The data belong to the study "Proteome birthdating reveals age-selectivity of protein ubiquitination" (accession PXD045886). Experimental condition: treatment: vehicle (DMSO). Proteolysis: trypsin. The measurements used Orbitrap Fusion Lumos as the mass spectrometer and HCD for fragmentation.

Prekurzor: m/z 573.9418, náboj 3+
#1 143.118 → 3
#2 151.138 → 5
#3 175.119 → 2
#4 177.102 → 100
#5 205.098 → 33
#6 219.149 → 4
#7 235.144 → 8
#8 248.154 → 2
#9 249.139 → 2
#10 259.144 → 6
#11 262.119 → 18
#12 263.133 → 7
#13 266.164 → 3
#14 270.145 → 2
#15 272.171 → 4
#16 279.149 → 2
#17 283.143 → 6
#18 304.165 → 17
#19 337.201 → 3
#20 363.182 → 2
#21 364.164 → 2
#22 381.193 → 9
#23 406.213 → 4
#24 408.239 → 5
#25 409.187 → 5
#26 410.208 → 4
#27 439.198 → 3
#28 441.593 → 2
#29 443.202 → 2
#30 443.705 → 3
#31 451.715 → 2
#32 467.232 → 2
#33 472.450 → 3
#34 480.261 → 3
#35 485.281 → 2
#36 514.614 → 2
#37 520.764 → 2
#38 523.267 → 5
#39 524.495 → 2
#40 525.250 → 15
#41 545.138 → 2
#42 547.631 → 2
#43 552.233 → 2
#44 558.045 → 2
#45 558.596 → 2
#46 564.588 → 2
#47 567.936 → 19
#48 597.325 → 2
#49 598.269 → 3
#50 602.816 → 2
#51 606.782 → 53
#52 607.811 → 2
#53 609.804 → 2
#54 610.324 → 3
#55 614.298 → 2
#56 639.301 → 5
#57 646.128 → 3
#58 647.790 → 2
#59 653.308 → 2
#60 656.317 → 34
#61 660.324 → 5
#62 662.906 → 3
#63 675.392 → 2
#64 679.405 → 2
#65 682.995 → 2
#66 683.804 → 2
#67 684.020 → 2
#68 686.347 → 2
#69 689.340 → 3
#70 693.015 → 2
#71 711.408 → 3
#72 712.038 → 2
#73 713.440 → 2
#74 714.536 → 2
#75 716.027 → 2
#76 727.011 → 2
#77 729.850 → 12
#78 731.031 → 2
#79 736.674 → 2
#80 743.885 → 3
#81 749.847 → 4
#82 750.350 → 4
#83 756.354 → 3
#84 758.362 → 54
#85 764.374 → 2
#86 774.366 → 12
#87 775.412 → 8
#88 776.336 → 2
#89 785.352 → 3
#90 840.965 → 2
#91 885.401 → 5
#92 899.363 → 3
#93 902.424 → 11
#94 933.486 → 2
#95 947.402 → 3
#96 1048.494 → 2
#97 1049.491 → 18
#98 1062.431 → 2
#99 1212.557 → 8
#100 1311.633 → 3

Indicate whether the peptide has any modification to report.
Yes, this peptide carries a SILAC label on K15.

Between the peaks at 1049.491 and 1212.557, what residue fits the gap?
A difference of 163.066 is observed; it matches tyrosine (Y), residue mass 163.063.

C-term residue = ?
The residue is lysine (K).

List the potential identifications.
GFGFVYFQNHDAADK[Label:2H(4)], 99%

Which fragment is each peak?
ion	m/z
y1	151.138
a2	177.102
b2	205.098
y2-H2O	248.154
y2-NH3	249.139
b3	262.119
y2	266.164
internal GFV	304.165
y3	337.201
a4	381.193
y4	408.239
b4	409.187
internal FVY	410.208
internal YFQ	439.198
y8-NH3²⁺	443.202
y8²⁺	451.715
internal GFVY	467.232
y5	523.267
y9²⁺	525.250
precursor-H2O³⁺	567.936
y10-NH3²⁺	598.269
y10²⁺	606.782
b11-H2O²⁺	647.790
b6-H2O	653.308
y11²⁺	656.317
y6	660.324
y12²⁺	729.850
y13-NH3²⁺	749.847
y13-NH3²⁺ iso1	750.350
y7-H2O	756.354
y13²⁺	758.362
y7	774.366
b14-H2O²⁺	776.336
y8-NH3	885.401
y8	902.424
y9	1049.491
y10	1212.557
y11	1311.633

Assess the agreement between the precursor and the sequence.
The calculated m/z is 573.9403, so the error is +2.6 ppm.

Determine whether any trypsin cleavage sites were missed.
No, none.

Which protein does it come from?
Heterogeneous nuclear ribonucleoprotein A0 (HNRNPA0, Q13151), residues 140 to 154.